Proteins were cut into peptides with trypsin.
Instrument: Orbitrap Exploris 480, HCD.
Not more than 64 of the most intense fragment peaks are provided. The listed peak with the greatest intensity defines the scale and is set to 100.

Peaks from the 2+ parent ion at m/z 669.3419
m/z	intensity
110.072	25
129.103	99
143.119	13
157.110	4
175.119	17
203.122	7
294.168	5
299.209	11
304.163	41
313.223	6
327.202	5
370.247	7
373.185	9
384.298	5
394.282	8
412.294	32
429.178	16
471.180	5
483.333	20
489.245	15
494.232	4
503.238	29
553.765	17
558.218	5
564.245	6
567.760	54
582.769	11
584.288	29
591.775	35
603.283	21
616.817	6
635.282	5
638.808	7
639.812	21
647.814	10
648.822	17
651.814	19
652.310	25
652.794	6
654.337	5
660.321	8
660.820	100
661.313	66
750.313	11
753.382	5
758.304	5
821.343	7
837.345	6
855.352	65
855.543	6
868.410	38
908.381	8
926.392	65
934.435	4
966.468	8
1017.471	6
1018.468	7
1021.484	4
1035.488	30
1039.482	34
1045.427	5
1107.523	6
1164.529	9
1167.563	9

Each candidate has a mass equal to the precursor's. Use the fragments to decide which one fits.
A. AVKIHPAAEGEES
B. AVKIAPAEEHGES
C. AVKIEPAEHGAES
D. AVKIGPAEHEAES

B, that is, AVKIAPAEEHGES. Match counts for b and y ions: 7 for A, 12 for B, 7 for C and 7 for D.

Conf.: 99%
Fragment matches: immonium H = 110.072 | a2 = 143.119 | b3 = 299.209 | int KIA = 313.223 | a4 = 384.298 | b4-H2O = 394.282 | b4 = 412.294 | y4 = 429.178 | b5 = 483.333 | y5 = 558.218 | int PAEEH = 564.245 | y11²⁺ = 584.288 | b12²⁺ = 616.817 | parent-NH3²⁺ = 660.820 | y7 = 758.304 | y8-H2O = 837.345 | y8 = 855.352 | y9-H2O = 908.381 | y9 = 926.392 | y10-H2O = 1021.484 | y10 = 1039.482 | y11 = 1167.563
Further peaks fit a co-eluting peptide: RTDYERVDER, 2+, precursor 669.83. Ions: y1 = 175.119 | y2 = 304.163 | b3 = 373.185 | y7 = 966.468 | b8 = 1035.488 | b9 = 1164.529